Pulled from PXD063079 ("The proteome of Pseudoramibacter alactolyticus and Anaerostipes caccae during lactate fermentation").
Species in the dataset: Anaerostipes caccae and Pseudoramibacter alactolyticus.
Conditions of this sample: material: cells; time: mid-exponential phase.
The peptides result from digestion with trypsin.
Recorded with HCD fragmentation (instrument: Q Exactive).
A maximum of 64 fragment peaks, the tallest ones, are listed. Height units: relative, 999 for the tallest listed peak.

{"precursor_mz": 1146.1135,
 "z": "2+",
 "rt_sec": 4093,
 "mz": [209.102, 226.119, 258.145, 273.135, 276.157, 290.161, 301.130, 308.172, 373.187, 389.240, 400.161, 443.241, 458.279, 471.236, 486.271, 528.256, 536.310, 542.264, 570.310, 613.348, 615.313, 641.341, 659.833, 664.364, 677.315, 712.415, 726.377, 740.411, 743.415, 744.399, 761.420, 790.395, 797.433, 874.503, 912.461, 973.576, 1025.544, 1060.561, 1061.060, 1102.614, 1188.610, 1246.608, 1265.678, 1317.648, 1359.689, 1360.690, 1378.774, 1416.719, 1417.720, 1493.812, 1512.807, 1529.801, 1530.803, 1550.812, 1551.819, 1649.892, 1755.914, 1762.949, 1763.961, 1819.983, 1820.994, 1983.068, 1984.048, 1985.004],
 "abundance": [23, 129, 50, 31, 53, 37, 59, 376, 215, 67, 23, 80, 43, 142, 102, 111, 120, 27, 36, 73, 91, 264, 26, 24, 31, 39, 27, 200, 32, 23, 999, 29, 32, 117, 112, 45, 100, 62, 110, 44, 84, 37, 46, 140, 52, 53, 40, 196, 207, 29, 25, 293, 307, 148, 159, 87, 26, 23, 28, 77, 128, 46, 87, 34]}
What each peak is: {"y2+": 276.157, "y3+": 389.240, "y4+": 536.310, "y5+": 664.364, "y6+": 761.420, "y7+": 874.503, "y8+": 973.576, "y9+": 1102.614, "y10+": 1265.678, "y11+": 1378.774, "y13+": 1550.812, "y14+": 1649.892, "y15+": 1762.949, "y16+": 1819.983, "y17+": 1983.068, "y18++": 1060.561, "b3+": 308.172, "b4+": 471.236, "b5+": 528.256, "b6+": 641.341, "b7+": 740.411, "b8+": 797.433, "b9+": 912.461, "b10+": 1025.544, "b11+": 1188.610, "b12+": 1317.648, "b13+": 1416.719, "b14+": 1529.801, "y2-H2O+": 258.145, "y6-H2O+": 743.415, "y6-NH3+": 744.399, "b3-H2O+": 290.161, "a4+": 443.241, "a6+": 613.348, "a7+": 712.415, "int(AH)": 209.102, "int(PQ)": 226.119, "int(HY-CO)": 273.135, "int(HY)": 301.130, "int(PQF)": 373.187, "int(IPQF)": 486.271, "int(PQFIE)": 615.313, "y18++ isotope": 1061.060, "b13+ isotope": 1417.720, "b14+ isotope": 1530.803, "y13+ isotope": 1551.819, "y15+ isotope": 1763.961, "y16+ isotope": 1820.994}
Shortlist: {"VAHYGLVGDLYEVIPQFIEK with an M+1 precursor": "99%"}
Elemental formula: C109H164N24O30
Theoretical neutral mass: 2289.2045 Da
Matched intensity: 91%
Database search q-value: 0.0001
Protein match: Electron transfer flavoprotein FAD-binding domain protein (etfA, B0MCR0)
Order taken from the database: V1-A2, E19-K20